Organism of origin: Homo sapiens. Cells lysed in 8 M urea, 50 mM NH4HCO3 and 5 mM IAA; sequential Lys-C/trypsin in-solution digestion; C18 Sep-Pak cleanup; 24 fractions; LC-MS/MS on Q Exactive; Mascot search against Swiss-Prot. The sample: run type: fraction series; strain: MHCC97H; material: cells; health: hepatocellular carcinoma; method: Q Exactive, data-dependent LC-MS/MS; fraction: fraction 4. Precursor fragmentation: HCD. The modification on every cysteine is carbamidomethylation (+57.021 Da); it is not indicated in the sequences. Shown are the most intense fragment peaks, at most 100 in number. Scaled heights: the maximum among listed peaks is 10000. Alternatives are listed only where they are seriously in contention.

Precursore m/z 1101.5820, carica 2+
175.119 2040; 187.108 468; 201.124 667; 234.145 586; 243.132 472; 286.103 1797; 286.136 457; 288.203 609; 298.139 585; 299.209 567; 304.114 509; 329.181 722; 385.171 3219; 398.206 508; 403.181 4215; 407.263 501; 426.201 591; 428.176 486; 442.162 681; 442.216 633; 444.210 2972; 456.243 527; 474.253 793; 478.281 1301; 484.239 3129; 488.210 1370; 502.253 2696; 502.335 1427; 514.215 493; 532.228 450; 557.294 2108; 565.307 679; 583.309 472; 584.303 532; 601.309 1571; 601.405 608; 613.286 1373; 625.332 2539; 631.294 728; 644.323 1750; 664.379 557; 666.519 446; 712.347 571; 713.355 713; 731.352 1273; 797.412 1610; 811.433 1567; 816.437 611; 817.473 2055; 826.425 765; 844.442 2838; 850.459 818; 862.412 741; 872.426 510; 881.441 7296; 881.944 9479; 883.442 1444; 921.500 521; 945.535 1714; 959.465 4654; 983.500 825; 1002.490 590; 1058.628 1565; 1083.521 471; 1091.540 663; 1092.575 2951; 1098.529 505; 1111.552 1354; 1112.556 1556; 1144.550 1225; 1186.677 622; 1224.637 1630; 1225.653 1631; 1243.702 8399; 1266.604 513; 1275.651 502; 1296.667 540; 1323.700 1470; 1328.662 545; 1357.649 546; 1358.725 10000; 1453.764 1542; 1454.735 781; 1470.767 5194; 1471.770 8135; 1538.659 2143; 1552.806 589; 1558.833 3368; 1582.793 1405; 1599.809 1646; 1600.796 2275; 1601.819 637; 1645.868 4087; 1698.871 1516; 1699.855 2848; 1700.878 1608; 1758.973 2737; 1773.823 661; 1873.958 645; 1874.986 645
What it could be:
* KAEDLSSLN[Deamidated]GQLQSEVTLLR	99%
Modifications: deamidation on N9
Molecular formula: C93H160N26O35
Theoretical neutral mass: 2201.1539 Da
Share of listed intensity explained: 40%
Bond coverage: 15 of 19
Protein: Cyclic AMP-dependent transcription factor ATF-2 (ATF2, P15336)
Protein positions: 383-402
Observed mass: 2201.149 Da
Annotated peaks:
m/z 1358.725: y(12)
m/z 1243.702: y(11)
m/z 959.465: b(9)
m/z 403.181: int. DLSS
m/z 1645.868: y(15)
m/z 1558.833: y(14)
m/z 444.210: b(4)
m/z 1092.575: p-18^2
m/z 844.442: b(8)
m/z 1758.973: y(16)
m/z 557.294: b(5)
m/z 817.473: y(7)
m/z 175.119: y(1)
m/z 644.323: b(6)
m/z 945.535: y(8)
m/z 1058.628: y(9)
m/z 502.335: y(4)
m/z 731.352: b(7)
m/z 1144.550: b(11)
m/z 826.425: b(8)-18
m/z 329.181: b(3)
m/z 713.355: b(7)-18
m/z 1873.958: y(17)
m/z 1186.677: y(10)
m/z 288.203: y(2)
m/z 601.405: y(5)
m/z 426.201: b(4)-18